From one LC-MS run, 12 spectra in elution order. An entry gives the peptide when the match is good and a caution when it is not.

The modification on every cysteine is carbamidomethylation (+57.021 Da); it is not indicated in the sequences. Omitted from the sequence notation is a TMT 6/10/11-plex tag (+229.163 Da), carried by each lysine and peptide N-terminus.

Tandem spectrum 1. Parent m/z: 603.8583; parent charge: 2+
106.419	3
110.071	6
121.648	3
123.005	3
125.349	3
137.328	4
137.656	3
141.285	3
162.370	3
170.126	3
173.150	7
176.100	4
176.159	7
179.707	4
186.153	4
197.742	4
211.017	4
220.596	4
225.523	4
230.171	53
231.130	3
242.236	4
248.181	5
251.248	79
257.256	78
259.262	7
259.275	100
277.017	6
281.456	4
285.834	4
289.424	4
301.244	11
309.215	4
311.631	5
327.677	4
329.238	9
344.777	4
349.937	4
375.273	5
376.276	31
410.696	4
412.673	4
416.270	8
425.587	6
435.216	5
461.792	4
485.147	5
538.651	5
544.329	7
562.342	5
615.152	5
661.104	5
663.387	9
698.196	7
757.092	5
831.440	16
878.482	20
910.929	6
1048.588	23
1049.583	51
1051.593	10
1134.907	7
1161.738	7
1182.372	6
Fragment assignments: 230.171 = whole tag; 301.244 = a1; 329.238 = b1; 376.276 = y1; 416.270 = b2; 544.329 = b3; 562.342 = y3; 663.387 = y4; 831.440 = b6; 878.482 = y6
Peptide call: VSQTADK
Posterior probability: 40%
Runners-up: something unlisted - 60%
Neutral mass: 1205.702 Da

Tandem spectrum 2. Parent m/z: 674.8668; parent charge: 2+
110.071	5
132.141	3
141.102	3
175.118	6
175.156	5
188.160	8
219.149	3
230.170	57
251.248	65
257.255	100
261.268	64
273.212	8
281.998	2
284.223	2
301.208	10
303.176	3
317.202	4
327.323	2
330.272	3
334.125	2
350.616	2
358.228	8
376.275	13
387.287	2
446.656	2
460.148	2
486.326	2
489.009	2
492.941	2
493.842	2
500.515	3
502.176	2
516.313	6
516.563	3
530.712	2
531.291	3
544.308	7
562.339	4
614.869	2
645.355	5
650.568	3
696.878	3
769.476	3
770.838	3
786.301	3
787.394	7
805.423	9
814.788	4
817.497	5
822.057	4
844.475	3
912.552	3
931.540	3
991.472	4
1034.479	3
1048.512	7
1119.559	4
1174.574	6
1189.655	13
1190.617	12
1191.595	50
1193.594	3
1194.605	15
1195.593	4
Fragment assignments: -
Peptide call: none found
Neutral mass: 1347.719 Da

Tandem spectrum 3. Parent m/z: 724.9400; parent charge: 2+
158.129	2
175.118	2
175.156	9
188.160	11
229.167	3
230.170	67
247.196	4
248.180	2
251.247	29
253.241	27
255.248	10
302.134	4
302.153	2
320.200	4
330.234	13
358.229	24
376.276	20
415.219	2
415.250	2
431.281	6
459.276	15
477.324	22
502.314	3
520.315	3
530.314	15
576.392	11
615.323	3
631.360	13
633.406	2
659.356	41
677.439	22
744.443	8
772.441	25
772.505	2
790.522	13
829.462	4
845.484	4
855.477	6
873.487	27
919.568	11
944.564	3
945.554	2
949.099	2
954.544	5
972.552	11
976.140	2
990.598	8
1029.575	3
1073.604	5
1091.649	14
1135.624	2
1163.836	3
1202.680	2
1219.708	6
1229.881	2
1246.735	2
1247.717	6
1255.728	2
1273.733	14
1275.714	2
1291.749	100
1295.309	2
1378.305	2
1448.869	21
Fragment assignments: -
Peptide call: no confident match
Neutral mass: 1447.865 Da

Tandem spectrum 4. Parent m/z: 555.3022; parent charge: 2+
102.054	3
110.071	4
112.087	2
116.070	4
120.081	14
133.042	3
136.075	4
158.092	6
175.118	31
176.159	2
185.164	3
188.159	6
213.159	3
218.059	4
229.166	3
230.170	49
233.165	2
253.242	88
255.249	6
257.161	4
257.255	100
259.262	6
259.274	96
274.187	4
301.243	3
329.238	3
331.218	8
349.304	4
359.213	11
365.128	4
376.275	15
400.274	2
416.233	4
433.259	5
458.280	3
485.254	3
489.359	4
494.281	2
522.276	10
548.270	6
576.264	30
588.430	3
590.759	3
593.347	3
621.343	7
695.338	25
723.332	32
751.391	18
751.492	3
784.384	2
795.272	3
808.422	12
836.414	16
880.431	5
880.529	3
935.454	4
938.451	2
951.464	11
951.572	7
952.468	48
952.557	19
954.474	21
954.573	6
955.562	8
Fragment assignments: 102.054 = immonium E; 112.087 = immonium R-NH3; 120.081 = immonium F; 133.042 = immonium C(cam); 158.092 = y1-NH3; 175.118 = y1; 230.170 = whole tag; 257.161 = y2-NH3; 274.187 = y2; 331.218 = a1; 359.213 = b1; 365.128 = internal GCF; 416.233 = b2; 548.270 = a3; 576.264 = b3; 695.338 = a4; 723.332 = b4; 751.391 = y6; 808.422 = a5; 836.414 = b5
Peptide call: EGCFLVR
Posterior probability: 85%
Runners-up: something unlisted - 15%
Intensity explained: 34%
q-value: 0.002
Neutral mass: 1108.590 Da
Order not fixed by the main ion series: none

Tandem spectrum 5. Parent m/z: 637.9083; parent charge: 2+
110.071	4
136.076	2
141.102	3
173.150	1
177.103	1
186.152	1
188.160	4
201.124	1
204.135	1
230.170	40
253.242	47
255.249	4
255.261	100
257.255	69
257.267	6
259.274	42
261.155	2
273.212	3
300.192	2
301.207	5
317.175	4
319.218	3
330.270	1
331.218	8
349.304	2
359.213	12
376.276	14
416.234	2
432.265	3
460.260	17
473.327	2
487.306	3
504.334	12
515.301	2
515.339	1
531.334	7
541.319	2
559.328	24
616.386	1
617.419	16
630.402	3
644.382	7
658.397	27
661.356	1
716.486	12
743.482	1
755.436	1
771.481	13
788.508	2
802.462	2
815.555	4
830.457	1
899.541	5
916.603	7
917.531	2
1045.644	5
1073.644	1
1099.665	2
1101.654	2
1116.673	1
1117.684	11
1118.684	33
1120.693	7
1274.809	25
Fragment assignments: 230.170 = whole tag; 300.192 = internal TVV; 331.218 = a1; 359.213 = b1; 376.276 = y1; 432.265 = a2; 460.260 = b2; 487.306 = y2-NH3; 504.334 = y2; 531.334 = a3; 541.319 = b3-H2O; 559.328 = b3; 617.419 = y3; 630.402 = a4; 658.397 = b4; 716.486 = y4; 743.482 = a5; 771.481 = b5; 815.555 = y5; 899.541 = b6; 916.603 = y6; 1274.809 = prec
Peptide call: ETVVLQK
Posterior probability: 90%
Intensity explained: 39%
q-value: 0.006
Neutral mass: 1273.802 Da
Order not fixed by the main ion series: none

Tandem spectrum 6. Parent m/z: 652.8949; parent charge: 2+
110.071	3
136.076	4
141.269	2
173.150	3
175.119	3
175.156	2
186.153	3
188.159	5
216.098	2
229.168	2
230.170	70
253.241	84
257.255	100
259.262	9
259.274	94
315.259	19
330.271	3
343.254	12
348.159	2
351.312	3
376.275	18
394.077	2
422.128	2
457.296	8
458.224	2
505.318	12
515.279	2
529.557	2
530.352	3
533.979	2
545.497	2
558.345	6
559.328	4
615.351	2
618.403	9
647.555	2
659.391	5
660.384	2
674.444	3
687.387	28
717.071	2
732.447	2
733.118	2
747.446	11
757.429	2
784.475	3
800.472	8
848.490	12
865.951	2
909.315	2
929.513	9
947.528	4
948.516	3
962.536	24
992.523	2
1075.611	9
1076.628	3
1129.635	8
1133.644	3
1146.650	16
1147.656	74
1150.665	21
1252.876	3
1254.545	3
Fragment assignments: 230.170 = whole tag; 315.259 = a1; 343.254 = b1; 376.275 = y1; 457.296 = b2; 458.224 = internal NTEL; 505.318 = y2; 530.352 = a3; 558.345 = b3; 618.403 = y3; 659.391 = a4; 687.387 = b4; 747.446 = y4; 800.472 = b5; 848.490 = y5; 929.513 = b6; 962.536 = y6
Peptide call: INTELEK
Posterior probability: 45%
Runners-up: LNTEIEK - 45%
These differ only by I and L, which have the same mass.
Neutral mass: 1303.775 Da

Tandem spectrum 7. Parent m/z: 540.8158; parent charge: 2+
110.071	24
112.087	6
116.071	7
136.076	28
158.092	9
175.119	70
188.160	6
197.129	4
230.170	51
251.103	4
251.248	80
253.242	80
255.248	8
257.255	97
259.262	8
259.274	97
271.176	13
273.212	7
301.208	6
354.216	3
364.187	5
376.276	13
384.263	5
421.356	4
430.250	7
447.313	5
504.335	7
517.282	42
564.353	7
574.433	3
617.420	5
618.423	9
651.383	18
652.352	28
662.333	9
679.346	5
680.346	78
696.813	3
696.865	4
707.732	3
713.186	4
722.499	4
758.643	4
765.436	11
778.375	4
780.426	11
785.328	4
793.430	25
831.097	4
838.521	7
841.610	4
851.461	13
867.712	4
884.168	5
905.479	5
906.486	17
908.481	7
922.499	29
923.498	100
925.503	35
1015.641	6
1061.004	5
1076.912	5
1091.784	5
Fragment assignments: 112.087 = immonium R-NH3; 136.076 = immonium Y; 158.092 = y1-NH3; 175.119 = y1; 230.170 = whole tag; 271.176 = y2-NH3; 273.212 = a1; 301.208 = b1; 364.187 = internal SYL; 384.263 = y3-NH3; 430.250 = b2; 517.282 = b3; 564.353 = y4; 651.383 = y5; 652.352 = a4; 662.333 = b4-H2O; 680.346 = b4; 765.436 = a5; 780.426 = y6; 793.430 = b5
Peptide call: AESYLLR
Posterior probability: 90%
Intensity explained: 37%
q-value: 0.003
Neutral mass: 1079.617 Da
Order not fixed by the main ion series: none

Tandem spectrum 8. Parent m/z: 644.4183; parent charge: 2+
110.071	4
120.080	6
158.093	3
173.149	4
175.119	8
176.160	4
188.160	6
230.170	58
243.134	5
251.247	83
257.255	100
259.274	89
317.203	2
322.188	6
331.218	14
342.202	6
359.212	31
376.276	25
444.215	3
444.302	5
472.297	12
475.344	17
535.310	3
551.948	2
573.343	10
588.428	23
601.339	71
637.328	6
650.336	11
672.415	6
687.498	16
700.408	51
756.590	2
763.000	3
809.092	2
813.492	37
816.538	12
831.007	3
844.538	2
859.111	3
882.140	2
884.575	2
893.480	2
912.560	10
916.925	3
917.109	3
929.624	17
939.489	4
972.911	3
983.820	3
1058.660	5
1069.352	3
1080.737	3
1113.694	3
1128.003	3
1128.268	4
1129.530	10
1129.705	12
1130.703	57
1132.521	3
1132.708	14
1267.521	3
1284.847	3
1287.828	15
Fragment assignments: 230.170 = whole tag; 331.218 = a1; 342.202 = internal LEV; 359.212 = b1; 376.276 = y1; 444.302 = a2; 472.297 = b2; 475.344 = y2; 573.343 = a3; 588.428 = y3; 601.339 = b3; 672.415 = a4; 687.498 = y4; 700.408 = b4; 813.492 = b5; 816.538 = y5; 912.560 = b6; 929.624 = y6; 1287.828 = prec
Peptide call: ELEVIVK
Posterior probability: 90%
Intensity explained: 46%
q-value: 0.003
Neutral mass: 1286.822 Da
Order not fixed by the main ion series: none

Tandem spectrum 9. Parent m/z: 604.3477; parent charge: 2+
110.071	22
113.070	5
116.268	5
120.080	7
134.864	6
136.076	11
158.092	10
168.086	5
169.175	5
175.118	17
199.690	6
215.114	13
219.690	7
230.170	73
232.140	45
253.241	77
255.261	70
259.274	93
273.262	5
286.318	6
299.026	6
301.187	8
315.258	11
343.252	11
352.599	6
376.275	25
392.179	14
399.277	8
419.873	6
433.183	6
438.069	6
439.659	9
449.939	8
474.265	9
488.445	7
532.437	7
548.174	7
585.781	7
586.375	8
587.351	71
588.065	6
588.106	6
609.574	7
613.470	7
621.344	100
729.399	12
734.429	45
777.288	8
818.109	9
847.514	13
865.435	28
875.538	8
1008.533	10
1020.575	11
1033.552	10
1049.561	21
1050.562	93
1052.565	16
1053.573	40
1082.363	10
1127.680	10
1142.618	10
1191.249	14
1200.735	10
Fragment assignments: 136.076 = immonium Y; 158.092 = y1-NH3; 175.118 = y1; 215.114 = y2-NH3; 230.170 = whole tag; 232.140 = y2; 315.258 = a1; 343.252 = b1; 392.179 = internal YDL; 474.265 = y4; 587.351 = y5; 621.344 = b3; 734.429 = b4; 847.514 = b5; 865.435 = y7
Peptide call: IYDLLEGR
Posterior probability: 85%
Runners-up: something unlisted - 15%
Intensity explained: 38%
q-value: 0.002
Neutral mass: 1206.681 Da
Order not fixed by the main ion series: Y2-D3

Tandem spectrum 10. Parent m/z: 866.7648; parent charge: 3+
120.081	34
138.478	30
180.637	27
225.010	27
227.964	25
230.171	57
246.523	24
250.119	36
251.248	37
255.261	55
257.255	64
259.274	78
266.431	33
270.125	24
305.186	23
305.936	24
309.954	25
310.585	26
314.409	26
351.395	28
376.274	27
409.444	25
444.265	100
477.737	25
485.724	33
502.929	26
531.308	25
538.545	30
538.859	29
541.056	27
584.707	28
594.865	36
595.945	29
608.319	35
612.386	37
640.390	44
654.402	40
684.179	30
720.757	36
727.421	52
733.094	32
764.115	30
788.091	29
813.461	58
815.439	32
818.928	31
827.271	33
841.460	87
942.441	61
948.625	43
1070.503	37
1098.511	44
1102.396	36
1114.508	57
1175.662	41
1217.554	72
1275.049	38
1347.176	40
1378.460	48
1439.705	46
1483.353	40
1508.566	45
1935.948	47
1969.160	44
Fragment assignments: 120.081 = immonium F; 230.171 = whole tag; 444.265 = b2; 640.390 = b4; 727.421 = b5; 813.461 = a6; 841.460 = b6; 942.441 = y7; 1070.503 = y8; 1217.554 = y9
Peptide call: DVPVSNPENSLFQYQNFQSR
Posterior probability: 90%
Intensity explained: 24%
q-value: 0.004
Neutral mass: 2597.273 Da
Order not fixed by the main ion series: D1-V2, P3-V4, P7-L11, Y14-R20

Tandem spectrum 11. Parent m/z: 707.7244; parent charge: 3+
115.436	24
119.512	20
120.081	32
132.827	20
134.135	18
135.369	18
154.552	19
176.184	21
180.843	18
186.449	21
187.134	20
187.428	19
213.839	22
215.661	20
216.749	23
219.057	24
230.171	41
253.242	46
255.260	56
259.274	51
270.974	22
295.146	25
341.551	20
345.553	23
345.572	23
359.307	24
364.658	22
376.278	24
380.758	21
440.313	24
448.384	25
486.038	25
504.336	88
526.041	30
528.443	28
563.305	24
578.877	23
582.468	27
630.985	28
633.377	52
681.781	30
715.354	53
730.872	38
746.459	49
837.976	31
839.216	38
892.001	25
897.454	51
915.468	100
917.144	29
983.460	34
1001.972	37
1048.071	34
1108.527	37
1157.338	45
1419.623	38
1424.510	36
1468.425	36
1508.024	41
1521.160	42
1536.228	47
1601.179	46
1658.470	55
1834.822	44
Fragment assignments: 120.081 = immonium F; 230.171 = whole tag; 376.278 = y1; 504.336 = y3; 633.377 = y4; 715.354 = b5; 746.459 = y5; 897.454 = b7-H2O; 915.468 = b7
Peptide call: NADGQLSLAEFIEGAK
Posterior probability: 85%
Runners-up: something unlisted - 15%
Intensity explained: 23%
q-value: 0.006
Neutral mass: 2120.151 Da
Order not fixed by the main ion series: N1-Q5, L6-S7, L8-F11, G14-A15

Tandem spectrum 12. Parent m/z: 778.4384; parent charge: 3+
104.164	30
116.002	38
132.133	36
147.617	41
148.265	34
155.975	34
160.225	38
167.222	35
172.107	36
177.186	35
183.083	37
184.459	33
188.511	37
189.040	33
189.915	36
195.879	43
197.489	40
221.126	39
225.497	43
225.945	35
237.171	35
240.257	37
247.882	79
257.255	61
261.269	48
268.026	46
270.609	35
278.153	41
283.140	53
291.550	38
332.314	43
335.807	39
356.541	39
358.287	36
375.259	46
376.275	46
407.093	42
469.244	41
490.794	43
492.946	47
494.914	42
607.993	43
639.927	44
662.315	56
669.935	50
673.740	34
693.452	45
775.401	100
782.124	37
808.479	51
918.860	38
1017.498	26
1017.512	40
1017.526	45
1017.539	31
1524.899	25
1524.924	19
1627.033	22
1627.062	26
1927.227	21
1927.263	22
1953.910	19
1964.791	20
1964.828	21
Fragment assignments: 376.275 = y1; 662.315 = b4; 693.452 = y4; 775.401 = b5; 808.479 = y5; 1017.526 = b7
Peptide call: SESELLELPGQIDFGLK
Posterior probability: 85%
Runners-up: something unlisted - 15%
Intensity explained: 14%
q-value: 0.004
Neutral mass: 2332.293 Da
Order not fixed by the main ion series: S1-E4, L6-E7, L8-I12, F14-L16

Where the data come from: The sample material stems from Mytilus galloprovincialis. Mediterranean mussels were exposed for 7 and 28 days to seawater (control), an acetone solvent control, or 10 µg/L of the flame retardant TDCPP, and their gill proteomes were compared. Gill protein pools from the six treatments were labelled with TMT 6-plex, with one pool per treatment in each of three multiplexed experiments. Each experiment was split into eight high-pH reversed-phase fractions. Recorded for this sample: run type: fraction series; material: gills; mixed conditions: control, solvent control (acetone) and TDCPP 10 µg/L at 7 and 28 days; extract: high pH reversed-phase peptide fraction; fraction: fraction 4. Proteins were subjected to digestion with trypsin. The experiment used LTQ Orbitrap Elite as its mass spectrometer.